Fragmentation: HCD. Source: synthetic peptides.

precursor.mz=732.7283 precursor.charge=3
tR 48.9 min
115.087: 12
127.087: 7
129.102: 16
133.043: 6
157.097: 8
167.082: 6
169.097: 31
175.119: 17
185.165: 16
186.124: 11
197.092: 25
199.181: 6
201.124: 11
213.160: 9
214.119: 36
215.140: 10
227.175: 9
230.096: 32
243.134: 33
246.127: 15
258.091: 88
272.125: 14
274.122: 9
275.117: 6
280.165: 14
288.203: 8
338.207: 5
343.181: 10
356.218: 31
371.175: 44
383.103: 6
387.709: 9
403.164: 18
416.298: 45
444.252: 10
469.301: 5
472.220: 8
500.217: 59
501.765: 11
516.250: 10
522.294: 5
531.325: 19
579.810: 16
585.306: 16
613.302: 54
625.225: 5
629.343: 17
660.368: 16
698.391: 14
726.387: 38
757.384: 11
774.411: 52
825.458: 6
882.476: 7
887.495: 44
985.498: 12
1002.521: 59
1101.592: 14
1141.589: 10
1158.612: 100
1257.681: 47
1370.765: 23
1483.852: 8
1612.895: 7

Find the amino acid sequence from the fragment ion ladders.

Precursor m/z = 732.7283, charge = 3+, neutral mass = 2195.163 Da.

y ions in order from the C-terminus, measured from water plus a proton (19.018):
y1 175.119: +156.101 = R
y2 288.203: +113.084 = L/I
y3 416.298: +128.095 = K
y4 531.325: +115.027 = D
y5 660.368: +129.043 = E
y6 774.411: +114.043 = N
y7 887.495: +113.084 = L/I
y8 1002.521: +115.026 = D
y9 1101.592: +99.071 = V
y10 1158.612: +57.020 = G
y11 1257.681: +99.069 = V
y12 1370.765: +113.084 = L/I
y13 1483.852: +113.087 = L/I
y14 1612.895: +129.043 = E
Last y -> MH+ (whole peptide): 583.28 = a gap, not read here

From these steps alone: <gap 583.28>ELLVGVDLNEDKLR. L = Leu or Ile.

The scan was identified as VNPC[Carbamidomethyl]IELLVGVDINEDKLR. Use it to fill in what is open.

Gap 583.28 -> VNPC[Carbamidomethyl]I (583.279)
The whole peptide comes to 2195.162 Da, against 2195.163 measured.

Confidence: very high
Annotated peaks: 1158.612 = y10; 258.091 = int. PC[Carbamidomethyl]; 500.217 = int. PC[Carbamidomethyl]IE; 1002.521 = y8; 613.302 = int. PC[Carbamidomethyl]IEL; 774.411 = y6; 1257.681 = y11; 416.298 = y3; 887.495 = y7; 371.175 = int. PC[Carbamidomethyl]I; 726.387 = int. PC[Carbamidomethyl]IELL; 214.119 = b2; 243.134 = int. IE; 230.096 = int. PC[Carbamidomethyl]-CO; 356.218 = int. IEL; 197.092 = b2-NH3; 1370.765 = y12; 531.325 = y4; 403.164 = int. C[Carbamidomethyl]IE; 175.119 = y1; 629.343 = y11^2+; 185.165 = int. LV-CO; 579.810 = y10^2+; 660.368 = y5; 129.102 = int. VG-CO; 246.127 = int. C[Carbamidomethyl]I-CO; 1101.592 = y9; 272.125 = int. GVD; 985.498 = y8-NH3; 501.765 = y8^2+; 757.384 = y6-NH3; 186.124 = a2; 215.140 = int. IE-CO; 516.250 = int. C[Carbamidomethyl]IEL; 444.252 = y7^2+; 1141.589 = y10-NH3; 213.160 = int. LV; 274.122 = int. C[Carbamidomethyl]I; 387.709 = y6^2+; 227.175 = int. LL; 1483.852 = y13; 157.097 = int. VG; 288.203 = y2; 1612.895 = y14; 199.181 = int. LL-CO; 133.043 = imm. C(cam); 469.301 = int. IELL; 338.207 = int. IEL-H2O